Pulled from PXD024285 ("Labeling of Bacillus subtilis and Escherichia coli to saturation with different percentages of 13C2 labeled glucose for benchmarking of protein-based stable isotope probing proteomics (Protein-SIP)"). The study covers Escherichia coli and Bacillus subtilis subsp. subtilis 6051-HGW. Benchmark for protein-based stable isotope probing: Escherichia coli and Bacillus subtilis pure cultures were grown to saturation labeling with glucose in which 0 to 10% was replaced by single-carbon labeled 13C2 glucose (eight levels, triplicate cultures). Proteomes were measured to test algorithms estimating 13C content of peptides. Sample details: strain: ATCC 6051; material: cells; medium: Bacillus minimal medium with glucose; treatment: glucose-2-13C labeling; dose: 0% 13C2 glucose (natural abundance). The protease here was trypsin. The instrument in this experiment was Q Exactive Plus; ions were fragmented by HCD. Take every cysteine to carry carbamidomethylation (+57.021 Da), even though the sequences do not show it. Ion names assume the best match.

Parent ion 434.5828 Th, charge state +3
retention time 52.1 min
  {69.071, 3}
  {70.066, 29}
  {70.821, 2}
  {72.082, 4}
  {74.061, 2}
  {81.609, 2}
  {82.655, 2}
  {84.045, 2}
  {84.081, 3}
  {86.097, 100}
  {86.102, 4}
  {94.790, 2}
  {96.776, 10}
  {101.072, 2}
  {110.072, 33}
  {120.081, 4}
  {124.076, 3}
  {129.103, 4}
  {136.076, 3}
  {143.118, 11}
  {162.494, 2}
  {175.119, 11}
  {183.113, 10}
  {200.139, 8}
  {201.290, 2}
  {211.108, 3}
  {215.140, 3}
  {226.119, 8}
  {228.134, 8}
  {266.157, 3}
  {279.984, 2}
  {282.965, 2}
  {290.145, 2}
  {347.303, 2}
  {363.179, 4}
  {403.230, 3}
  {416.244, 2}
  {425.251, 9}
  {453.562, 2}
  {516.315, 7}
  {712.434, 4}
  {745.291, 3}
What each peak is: 175.119 y1, 290.145 y2, 403.230 y3, 516.315 y4, 712.434 y6, 425.251 y7(2+), 228.134 b2, 416.244 y7-H2O(2+), 211.108 b2-NH3, 200.139 a2, 226.119 int. PQ, 363.179 int. PQH, 70.066 Imm-P, 72.082 Imm-V, 84.045 Imm-Q-NH3, 86.097 Imm-L/I, 101.072 Imm-Q, 110.072 Imm-H
First choice: INPQHPVLIDR
Posterior probability: 0.99
Other contenders: nothing close
Mods: none | Molecular formula: C58H96N18O16 | Mass error: +1.1 ppm | Backbone bonds with an ion: 7 of 10 | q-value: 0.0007 | Protein match: Carbamoyl phosphate synthase pyrimidine-specific large chain (pyrAB, P25994) | Location: 736-746 | Taxon: Bacillus subtilis | Precursor neutral mass: 1300.727 Da